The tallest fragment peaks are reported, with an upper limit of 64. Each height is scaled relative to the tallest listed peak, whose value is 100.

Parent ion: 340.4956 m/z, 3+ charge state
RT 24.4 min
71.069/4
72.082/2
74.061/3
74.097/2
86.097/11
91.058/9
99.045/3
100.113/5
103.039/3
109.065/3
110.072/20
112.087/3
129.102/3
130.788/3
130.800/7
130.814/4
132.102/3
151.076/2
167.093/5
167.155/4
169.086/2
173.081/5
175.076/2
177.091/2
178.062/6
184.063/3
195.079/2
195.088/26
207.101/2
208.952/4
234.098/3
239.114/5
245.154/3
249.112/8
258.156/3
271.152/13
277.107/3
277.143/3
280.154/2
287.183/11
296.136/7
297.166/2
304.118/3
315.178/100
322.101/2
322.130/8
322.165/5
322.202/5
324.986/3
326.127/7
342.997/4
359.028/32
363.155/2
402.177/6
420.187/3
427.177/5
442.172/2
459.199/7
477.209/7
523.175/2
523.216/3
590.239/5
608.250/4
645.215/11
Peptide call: RTGPMGHTY
Reliability: near certain, 99%
Alternative assignments: nothing close
Calculated monoisotopic mass: 1018.4654 Da
Error: -0.5 ppm
Explained intensity: 43%
Organism: Homo sapiens
Stretches of unproven order: R1-T2, H7-Y9
Interpreted peaks:
71.069/4 <unknown>
72.082/2 <unknown>
74.061/3 <immonium T>
74.097/2 <unknown>
86.097/11 <unknown>
91.058/9 <unknown>
99.045/3 <unknown>
100.113/5 <unknown>
103.039/3 <unknown>
109.065/3 <unknown>
110.072/20 <immonium H>
112.087/3 <immonium R-NH3>
129.102/3 <unknown>
130.788/3 <unknown>
130.800/7 <unknown>
130.814/4 <unknown>
132.102/3 <unknown>
151.076/2 <unknown>
167.093/5 <unknown>
167.155/4 <unknown>
169.086/2 <unknown>
173.081/5 <unknown>
175.076/2 <unknown>
177.091/2 <unknown>
178.062/6 <unknown>
184.063/3 <unknown>
195.079/2 <unknown>
195.088/26 <unknown>
207.101/2 <unknown>
208.952/4 <unknown>
234.098/3 <unknown>
239.114/5 <unknown>
245.154/3 <unknown>
249.112/8 <unknown>
258.156/3 <b(2)+>
271.152/13 <unknown>
277.107/3 <unknown>
277.143/3 <unknown>
280.154/2 <unknown>
287.183/11 <a(3)+>
296.136/7 <internal-GHT>
297.166/2 <b(3)-H2O+>
304.118/3 <unknown>
315.178/100 <b(3)+>
322.101/2 <unknown>
322.130/8 <unknown>
322.165/5 <unknown>
322.202/5 <unknown>
324.986/3 <unknown>
326.127/7 <internal-MGH>
342.997/4 <unknown>
359.028/32 <unknown>
363.155/2 <unknown>
402.177/6 <y(3)-H2O+>
420.187/3 <y(3)+>
427.177/5 <internal-MGHT>
442.172/2 <unknown>
459.199/7 <y(4)-H2O+>
477.209/7 <y(4)+>
523.175/2 <unknown>
523.216/3 <unknown>
590.239/5 <y(5)-H2O+>
608.250/4 <y(5)+>
645.215/11 <unknown>

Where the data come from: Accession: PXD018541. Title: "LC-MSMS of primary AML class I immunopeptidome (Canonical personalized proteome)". In terms of species, the sample is from Homo sapiens. Experimental condition: material: leukemic blasts; clinical group: acute myeloid leukemia; extract: MHC class I peptides. Note that the peptides were measured with no protease digestion. Source instrument: Q Exactive HF.